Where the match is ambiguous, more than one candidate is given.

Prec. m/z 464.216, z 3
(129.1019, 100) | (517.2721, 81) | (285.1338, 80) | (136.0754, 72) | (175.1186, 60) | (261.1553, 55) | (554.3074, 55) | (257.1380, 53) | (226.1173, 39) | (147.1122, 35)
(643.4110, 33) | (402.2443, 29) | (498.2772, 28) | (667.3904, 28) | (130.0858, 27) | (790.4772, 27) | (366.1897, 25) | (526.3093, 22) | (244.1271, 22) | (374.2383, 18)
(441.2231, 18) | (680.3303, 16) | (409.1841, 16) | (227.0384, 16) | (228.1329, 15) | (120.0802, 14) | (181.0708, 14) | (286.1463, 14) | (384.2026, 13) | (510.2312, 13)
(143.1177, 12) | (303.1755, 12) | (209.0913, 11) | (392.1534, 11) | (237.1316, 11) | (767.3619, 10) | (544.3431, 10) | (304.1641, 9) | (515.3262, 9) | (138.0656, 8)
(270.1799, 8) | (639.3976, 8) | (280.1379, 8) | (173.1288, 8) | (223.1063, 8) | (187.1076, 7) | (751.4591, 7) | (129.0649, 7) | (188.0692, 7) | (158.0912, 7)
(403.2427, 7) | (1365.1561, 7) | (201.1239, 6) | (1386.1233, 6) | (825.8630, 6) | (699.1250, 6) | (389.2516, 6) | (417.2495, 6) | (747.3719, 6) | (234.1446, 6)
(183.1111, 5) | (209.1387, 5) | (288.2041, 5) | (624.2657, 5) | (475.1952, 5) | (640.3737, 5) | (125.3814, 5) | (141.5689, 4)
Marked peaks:
ion	m/z
y4	517.27
imm(Y)	136.08
y1	175.12
y3	402.24
y5	680.33
b3	409.18
b1	181.07
y2-NH3	286.15
b4	510.23
y2	303.18
y6	767.36
b2	280.14
y1-NH3	158.09
b5	624.27
Suggested sequence: [Carbamyl]-HVETNSYDVQR (90%)
Mods: carbamylation on the N-terminus
Calculated mass: 1389.6273 Da
Share of listed intensity explained: 27%
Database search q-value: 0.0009
Species: Homo sapiens
Neutral mass: 1389.626 Da
Order not fixed by the main ion series: none

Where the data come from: The material is from Homo sapiens. Recorded for this sample: strain: HepG2-NTCP-K7; material: cell extract; time: 5 min; extract: streptavidin bead pull-down, urea elution. Digestion: trypsin. Measured on Orbitrap Exploris 480 (HCD).